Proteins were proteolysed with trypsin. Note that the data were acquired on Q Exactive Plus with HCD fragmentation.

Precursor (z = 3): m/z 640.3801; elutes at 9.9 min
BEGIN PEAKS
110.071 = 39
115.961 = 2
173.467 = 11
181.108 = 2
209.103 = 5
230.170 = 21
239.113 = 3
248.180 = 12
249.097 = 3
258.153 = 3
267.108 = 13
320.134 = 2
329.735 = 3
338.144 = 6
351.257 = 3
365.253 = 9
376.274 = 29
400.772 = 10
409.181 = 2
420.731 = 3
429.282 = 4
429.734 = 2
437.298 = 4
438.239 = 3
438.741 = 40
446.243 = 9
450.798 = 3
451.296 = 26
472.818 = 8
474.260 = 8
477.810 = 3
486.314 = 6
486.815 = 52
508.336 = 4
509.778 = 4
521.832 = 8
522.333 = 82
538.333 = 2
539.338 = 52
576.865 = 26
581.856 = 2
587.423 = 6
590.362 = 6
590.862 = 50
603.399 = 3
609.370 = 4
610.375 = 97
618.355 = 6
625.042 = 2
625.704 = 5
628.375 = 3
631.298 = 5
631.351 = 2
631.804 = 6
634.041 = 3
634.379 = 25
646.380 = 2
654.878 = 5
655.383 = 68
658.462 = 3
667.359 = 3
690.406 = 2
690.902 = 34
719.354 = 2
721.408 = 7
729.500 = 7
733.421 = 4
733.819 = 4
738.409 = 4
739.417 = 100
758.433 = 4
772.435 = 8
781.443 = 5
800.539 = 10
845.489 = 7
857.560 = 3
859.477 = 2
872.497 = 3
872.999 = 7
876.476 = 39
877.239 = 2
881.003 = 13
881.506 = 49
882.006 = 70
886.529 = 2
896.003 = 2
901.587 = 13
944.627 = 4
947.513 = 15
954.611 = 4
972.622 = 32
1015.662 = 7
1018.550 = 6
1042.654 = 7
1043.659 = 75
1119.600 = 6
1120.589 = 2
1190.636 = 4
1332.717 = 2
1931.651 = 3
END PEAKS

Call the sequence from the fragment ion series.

Precursor neutral mass is 1918.118 Da (m/z 640.3801, charge state 3+).

Reading the y ions from the C-terminus, with water plus a proton (19.018) as the start:
y1 376.274: +357.256 = K(+229.16)
y2 539.338: +163.064 = Y
y3 610.375: +71.037 = A
y4 739.417: +129.042 = E
y5 876.476: +137.059 = H
y6 947.513: +71.037 = A
y7 1018.550: +71.037 = A
y8 1119.600: +101.050 = T
y9 1190.636: +71.036 = A
y11 1332.717: +142.081 = a gap consistent with A + A
MH+ minus the last y ion: 586.41 = K(+229.16) with the terminal +229.16

b series read N-terminus first; origin at a proton (1.007):
b1 587.423: +586.416 = K(+229.16) with the terminal +229.16
b2 658.462: +71.039 = A
b3 729.500: +71.038 = A
b4 800.539: +71.039 = A
b5 901.587: +101.048 = T
b6 972.622: +71.035 = A
b7 1043.659: +71.037 = A

With a calculated mass of 1918.124 Da, [TMT6plex]-K[TMT6plex]AAATAAHEAYK[TMT6plex] is the matched peptide.

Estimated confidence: near certain
Annotated peaks: 376.274 is y1, 539.338 is y2, 610.375 is y3, 739.417 is y4, 876.476 is y5, 438.741 is y5++, 947.513 is y6, 474.260 is y6++, 1018.550 is y7, 509.778 is y7++, 1119.600 is y8, 1190.636 is y9, 1332.717 is y11, 587.423 is b1, 658.462 is b2, 329.735 is b2++, 729.500 is b3, 365.253 is b3++, 800.539 is b4, 400.772 is b4++, 901.587 is b5, 451.296 is b5++, 972.622 is b6, 486.815 is b6++, 1043.659 is b7, 522.333 is b7++, 590.862 is b8++, 655.383 is b9++, 690.902 is b10++, 772.435 is b11++, 721.408 is y4-H2O, 429.734 is y5-H2O++, 954.611 is b6-H2O, 477.810 is b6-H2O++, 581.856 is b8-H2O++, 646.380 is b9-H2O++, 944.627 is a6, 1015.662 is a7, 634.379 is precursor-H2O+++, 181.108 is int(AH-CO), 209.103 is int(AH), 239.113 is int(HE-CO), 249.097 is int(HE-H2O), 267.108 is int(HE), 320.134 is int(AHE-H2O), 338.144 is int(AHE), 409.181 is int(AAHE), 110.071 is Imm-H, 230.170 is cleaved tag